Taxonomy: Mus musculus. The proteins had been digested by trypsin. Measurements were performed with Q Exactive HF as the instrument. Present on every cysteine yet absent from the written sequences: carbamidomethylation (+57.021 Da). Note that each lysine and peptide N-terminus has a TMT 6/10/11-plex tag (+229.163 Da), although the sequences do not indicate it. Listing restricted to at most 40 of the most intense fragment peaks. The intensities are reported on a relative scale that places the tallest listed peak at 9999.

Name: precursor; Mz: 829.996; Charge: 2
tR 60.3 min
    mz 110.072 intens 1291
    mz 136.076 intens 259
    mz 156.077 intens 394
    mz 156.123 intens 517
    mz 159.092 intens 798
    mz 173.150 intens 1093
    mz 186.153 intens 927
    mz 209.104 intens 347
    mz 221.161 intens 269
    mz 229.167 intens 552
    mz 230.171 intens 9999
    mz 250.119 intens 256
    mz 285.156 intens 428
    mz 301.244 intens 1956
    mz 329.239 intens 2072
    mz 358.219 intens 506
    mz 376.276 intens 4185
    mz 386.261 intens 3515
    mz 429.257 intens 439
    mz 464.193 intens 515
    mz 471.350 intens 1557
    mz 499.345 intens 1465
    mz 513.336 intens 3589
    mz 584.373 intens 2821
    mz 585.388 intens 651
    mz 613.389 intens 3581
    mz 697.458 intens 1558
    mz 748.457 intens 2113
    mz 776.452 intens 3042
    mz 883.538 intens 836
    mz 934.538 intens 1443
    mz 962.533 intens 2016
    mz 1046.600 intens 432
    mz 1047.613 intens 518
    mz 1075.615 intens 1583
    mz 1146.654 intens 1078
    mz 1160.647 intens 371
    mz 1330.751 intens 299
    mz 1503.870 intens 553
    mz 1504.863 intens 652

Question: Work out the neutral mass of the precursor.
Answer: 1657.977 Da, which is the difference m/z − 1.00728 multiplied by 2.

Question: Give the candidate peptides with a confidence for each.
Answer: VGINYWLAHK
P(correct): 99%

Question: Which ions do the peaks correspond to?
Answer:
110.072	H immonium
136.076	Y immonium
159.092	W immonium
209.104	internal-AH
230.171	intact tag
285.156	internal-GIN
301.244	a1
329.239	b1
376.276	y1
386.261	b2
464.193	internal-NYW
471.350	a3
499.345	b3
513.336	y2
584.373	y3
613.389	b4
697.458	y4
748.457	a5
776.452	b5
883.538	y5
934.538	a6
962.533	b6
1046.600	y6
1075.615	b7
1146.654	b8
1160.647	y7
1330.751	y9

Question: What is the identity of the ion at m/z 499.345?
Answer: The identity of the m/z 499.345 peak is b3: the first 3 residues (VGI), charge 1+.

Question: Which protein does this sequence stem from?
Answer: Alpha-lactalbumin (LALBA, P00711, Bos taurus), residues 118 to 127.

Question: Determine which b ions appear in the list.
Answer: b1, b2, b3, b4, b5, b6, b7 and b8.

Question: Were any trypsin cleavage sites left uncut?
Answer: No, none.